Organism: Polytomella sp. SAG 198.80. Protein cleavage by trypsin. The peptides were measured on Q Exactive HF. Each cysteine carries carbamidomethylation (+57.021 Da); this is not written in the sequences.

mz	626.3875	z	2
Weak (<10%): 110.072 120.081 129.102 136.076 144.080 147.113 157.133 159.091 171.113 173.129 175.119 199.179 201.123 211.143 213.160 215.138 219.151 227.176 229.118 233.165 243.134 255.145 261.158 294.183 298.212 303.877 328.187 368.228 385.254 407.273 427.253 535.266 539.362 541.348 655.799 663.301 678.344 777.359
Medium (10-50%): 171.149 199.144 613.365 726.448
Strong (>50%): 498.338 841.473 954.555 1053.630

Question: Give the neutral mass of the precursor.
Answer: 1250.760 Da, from (m/z − 1.00728) × 2.

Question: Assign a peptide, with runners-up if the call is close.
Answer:
1. VVVLDIDLPIR: 0.99

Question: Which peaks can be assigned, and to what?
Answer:
| m/z | ion |
|---|---|
| 171.149 | a2 |
| 175.119 | y1 |
| 199.144 | b2 |
| 201.123 | int. LD-CO |
| 211.143 | int. LP |
| 213.160 | int. VL |
| 229.118 | int. LD |
| 298.212 | b3 |
| 328.187 | int. VLD |
| 368.228 | y3-NH3 |
| 385.254 | y3 |
| 427.253 | int. VVLD |
| 498.338 | y4 |
| 613.365 | y5 |
| 726.448 | y6 |
| 841.473 | y7 |
| 954.555 | y8 |
| 1053.630 | y9 |

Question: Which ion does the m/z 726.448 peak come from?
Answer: The peak at m/z 726.448 belongs to y6, i.e. the last 6 residues (IDLPIR), charge 1+.

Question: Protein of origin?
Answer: CBS domain-containing protein (PPAR00522_LOCUS7552, A0A7S0YE05, Polytomella parva), residues 256 to 266.

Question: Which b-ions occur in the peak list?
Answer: b2 and b3.

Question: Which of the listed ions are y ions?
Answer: y1, y3, y4, y5, y6, y7, y8 and y9.